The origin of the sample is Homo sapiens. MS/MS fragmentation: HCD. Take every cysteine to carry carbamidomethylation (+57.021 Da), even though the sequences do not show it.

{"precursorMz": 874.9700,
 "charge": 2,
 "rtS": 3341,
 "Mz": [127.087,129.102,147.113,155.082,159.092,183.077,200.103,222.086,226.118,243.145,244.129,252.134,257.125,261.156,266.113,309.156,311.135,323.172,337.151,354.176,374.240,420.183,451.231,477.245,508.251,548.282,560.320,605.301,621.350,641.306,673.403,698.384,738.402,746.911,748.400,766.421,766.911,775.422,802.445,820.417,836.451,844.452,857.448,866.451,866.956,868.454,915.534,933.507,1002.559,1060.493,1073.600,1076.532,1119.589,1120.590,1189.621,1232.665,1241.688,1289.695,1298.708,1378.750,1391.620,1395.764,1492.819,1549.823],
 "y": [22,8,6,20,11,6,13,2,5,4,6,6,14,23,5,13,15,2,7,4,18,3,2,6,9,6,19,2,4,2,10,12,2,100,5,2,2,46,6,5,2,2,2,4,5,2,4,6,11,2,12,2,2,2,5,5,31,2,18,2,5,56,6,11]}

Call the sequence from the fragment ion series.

The precursor is at m/z 874.9700, its charge is 2+, and its neutral mass is 1747.925 Da.

y series | from C-terminus | start H2O + H+ (19.018):
y1 147.113: +128.095 = K
y2 261.156: +114.043 = N
y3 374.240: +113.084 = L/I
y4 560.320: +186.080 = W
y5 673.403: +113.083 = L/I
y6 802.445: +129.042 = E
y7 915.534: +113.089 = L/I
y8 1002.559: +87.025 = S
y9 1073.600: +71.041 = A
y11 1241.688: +168.088 = a gap that fits A + P (order open)
y12 1298.708: +57.020 = G
y13 1395.764: +97.056 = P
y14 1492.819: +97.055 = P
y15 1549.823: +57.004 = G
What is left from the last y ion to MH+: 199.11 = a gap that fits A + Q (order open)

b ions: N-terminus first, starting mass one proton (1.007):
b2 200.103: +199.096 = a gap that fits A + Q (order open)
b3 257.125: +57.022 = G
b4 354.176: +97.051 = P
b5 451.231: +97.055 = P
b6 508.251: +57.020 = G
b7 605.301: +97.050 = P
b ion 1076.532: +471.231 = a gap, not read here
b ion 1189.621: +113.089 = L/I

Given the precursor mass, the b ion at 605.301 and the y ion at 1073.600 break bonds that are 71.04 apart: A

Together the steps give [gap 199.096]GPPGPAASLELWLNK, with each open stretch written as its mass. Leu and Ile weigh the same, so both are written L.

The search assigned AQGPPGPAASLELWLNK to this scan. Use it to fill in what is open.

199.096: AQ, 199.096 by calculation
The whole peptide comes to 1747.926 Da, against 1747.925 measured.

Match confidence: 0.99
Peak assignments: 127.087: internal GP-CO | 129.102: y1-H2O | 147.113: y1 | 155.082: internal GP | 159.092: Imm-W | 183.077: b2-NH3 | 200.103: b2 | 226.118: internal GPA | 243.145: y2-H2O | 244.129: y2-NH3 | 252.134: internal GPP | 257.125: b3 | 261.156: y2 | 309.156: internal GPPG | 323.172: internal PGPA | 337.151: b4-NH3 | 354.176: b4 | 374.240: y3 | 451.231: b5 | 508.251: b6 | 560.320: y4 | 605.301: b7 | 621.350: y11^2+ | 673.403: y5 | 698.384: y13^2+ | 738.402: y14-NH3^2+ | 746.911: y14^2+ | 766.421: y15-H2O^2+ | 766.911: y15-NH3^2+ | 775.422: y15^2+ | 802.445: y6 | 866.451: parent-NH3^2+ | 866.956: parent-NH3^2+ 13C | 915.534: y7 | 1002.559: y8 | 1073.600: y9 | 1076.532: b12 | 1189.621: b13 | 1241.688: y11 | 1298.708: y12 | 1395.764: y13 | 1492.819: y14 | 1549.823: y15